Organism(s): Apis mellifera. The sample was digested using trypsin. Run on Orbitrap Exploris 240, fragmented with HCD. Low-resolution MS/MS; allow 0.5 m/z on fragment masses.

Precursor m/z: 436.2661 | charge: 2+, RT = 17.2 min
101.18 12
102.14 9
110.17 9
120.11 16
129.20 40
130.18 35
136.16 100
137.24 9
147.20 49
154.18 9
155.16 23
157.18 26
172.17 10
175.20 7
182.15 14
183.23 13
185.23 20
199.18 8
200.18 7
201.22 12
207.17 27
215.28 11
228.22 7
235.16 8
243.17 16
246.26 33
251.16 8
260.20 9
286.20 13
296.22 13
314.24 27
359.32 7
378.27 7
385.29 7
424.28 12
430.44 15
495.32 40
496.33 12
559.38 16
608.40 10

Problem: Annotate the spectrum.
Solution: a1 (101.18), y1-H2O (129.20), y1 (147.20), a2 (172.17), b2-H2O (182.15), y2-H2O (228.22), y2 (246.26), b3-NH3 (296.22), y3 (359.32), b4-H2O (424.28), y4 (430.44), b5-H2O (495.32), y5 (559.38), b6-H2O (608.40)

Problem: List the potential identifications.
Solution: QALEAIVK
Chance of being right: 99%